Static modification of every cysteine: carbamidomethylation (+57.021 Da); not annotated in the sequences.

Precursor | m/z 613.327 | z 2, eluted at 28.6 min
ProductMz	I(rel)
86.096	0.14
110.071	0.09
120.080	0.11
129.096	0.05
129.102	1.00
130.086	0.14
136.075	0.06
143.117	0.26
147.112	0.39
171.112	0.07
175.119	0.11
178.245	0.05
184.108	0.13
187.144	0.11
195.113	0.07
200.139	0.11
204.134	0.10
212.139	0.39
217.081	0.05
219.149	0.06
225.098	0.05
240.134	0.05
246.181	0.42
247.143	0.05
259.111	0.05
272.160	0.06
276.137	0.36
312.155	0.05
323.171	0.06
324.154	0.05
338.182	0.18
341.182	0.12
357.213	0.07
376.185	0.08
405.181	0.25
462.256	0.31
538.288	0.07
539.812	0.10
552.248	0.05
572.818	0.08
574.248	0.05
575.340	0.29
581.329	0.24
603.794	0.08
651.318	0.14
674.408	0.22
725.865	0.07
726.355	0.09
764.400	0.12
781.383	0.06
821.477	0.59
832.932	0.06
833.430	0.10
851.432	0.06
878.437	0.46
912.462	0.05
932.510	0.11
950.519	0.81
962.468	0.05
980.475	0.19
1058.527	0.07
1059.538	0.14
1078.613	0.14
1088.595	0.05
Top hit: M[Oxidation]KEFVISEVK (confidence 0.99)
Elemental formula: C55H92N12O17S
Monoisotopic mass: 1224.6424 Da
Share of listed intensity explained: 70%
From protein: GTPase HflX (hflX, A0A2D3L857)
Position in protein: 1-10
Taxon: Prevotella intermedia
Precursor neutral mass: 1224.639 Da
Stretches of unproven order: none
Annotated peaks: {"86.10": "imm L/I", "120.08": "imm F", "129.10": "y1-H2O", "130.09": "y1-NH3", "147.11": "y1", "212.14": "b2-CH4SO", "217.08": "int SE", "219.15": "int FV-CO", "246.18": "y2", "247.14": "int FV", "259.11": "b2-NH3", "276.14": "b2", "341.18": "b3-CH4SO", "357.21": "y3-H2O", "376.19": "int EFV", "405.18": "b3", "462.26": "y4", "539.81": "y9++", "552.25": "b4", "575.34": "y5", "581.33": "prec-CH4SO++", "651.32": "b5", "674.41": "y6", "764.40": "b6", "821.48": "y7", "833.43": "b7-H2O", "851.43": "b7", "932.51": "y8-H2O", "950.52": "y8", "962.47": "b8-H2O", "980.48": "b8", "1078.61": "y9"}

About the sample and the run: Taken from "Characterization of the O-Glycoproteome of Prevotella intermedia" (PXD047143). Origin (species): Prevotella intermedia ATCC 25611 = DSM 20706. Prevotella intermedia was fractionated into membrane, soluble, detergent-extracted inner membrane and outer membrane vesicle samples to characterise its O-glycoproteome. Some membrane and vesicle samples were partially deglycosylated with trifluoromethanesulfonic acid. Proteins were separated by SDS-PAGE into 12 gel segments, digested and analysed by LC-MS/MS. Recorded for this sample: strain: ATCC 25611. Digestion protease: trypsin. The data come from Orbitrap Fusion Lumos.